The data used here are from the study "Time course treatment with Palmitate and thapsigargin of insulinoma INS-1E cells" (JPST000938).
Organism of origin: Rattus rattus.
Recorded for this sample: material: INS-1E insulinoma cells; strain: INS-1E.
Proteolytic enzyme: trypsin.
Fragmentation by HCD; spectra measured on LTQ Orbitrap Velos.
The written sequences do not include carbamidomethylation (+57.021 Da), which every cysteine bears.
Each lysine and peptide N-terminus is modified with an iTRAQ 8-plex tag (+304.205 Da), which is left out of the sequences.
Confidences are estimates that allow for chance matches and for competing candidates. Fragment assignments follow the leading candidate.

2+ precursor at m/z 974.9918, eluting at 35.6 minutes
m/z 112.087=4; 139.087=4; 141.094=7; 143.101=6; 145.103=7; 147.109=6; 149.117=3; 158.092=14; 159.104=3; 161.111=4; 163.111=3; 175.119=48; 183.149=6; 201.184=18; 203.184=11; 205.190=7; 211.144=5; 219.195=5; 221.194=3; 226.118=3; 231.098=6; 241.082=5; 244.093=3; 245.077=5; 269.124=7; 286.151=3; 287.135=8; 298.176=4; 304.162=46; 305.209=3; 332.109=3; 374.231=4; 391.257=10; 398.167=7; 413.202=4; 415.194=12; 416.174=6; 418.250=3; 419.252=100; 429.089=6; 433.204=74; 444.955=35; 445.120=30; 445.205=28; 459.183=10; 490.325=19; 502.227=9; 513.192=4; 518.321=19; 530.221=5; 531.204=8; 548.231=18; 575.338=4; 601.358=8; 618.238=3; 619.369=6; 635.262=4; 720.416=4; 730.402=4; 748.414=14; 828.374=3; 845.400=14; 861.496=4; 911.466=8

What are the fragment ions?
* 419.252 = b1
* 433.204 = y3
* 175.119 = y1
* 304.162 = y2
* 490.325 = a2
* 518.321 = b2
* 548.231 = y4
* 845.400 = y7
* 748.414 = b4
* 158.092 = y1-NH3
* 415.194 = y3-H2O
* 391.257 = a1
* 601.358 = b3-H2O
* 531.204 = y4-NH3
* 287.135 = y2-NH3
* 619.369 = b3
* 416.174 = y3-NH3
* 231.098 = int TE
* 183.149 = int PL-CO
* 530.221 = y4-H2O
* 245.077 = int N[Deamidated]E
* 211.144 = int PL
* 413.202 = int PLSN[Deamidated]
* 112.087 = imm. R-NH3
* 720.416 = a4
* 730.402 = b4-H2O
* 635.262 = y5
* 298.176 = int PLS
* 861.496 = b5
* 305.209 = tag ion
* 286.151 = y2-H2O
* 244.093 = int NE
* 332.109 = int SN[Deamidated]E
* 618.238 = y5-NH3
* 828.374 = y7-NH3

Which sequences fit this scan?
* NVTELNEPLSN[Deamidated]EER 0.99

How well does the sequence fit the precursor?
The error is -0.1 ppm relative to the theoretical m/z of 974.9919.

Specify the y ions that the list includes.
y1, y2, y3, y4, y5 and y7.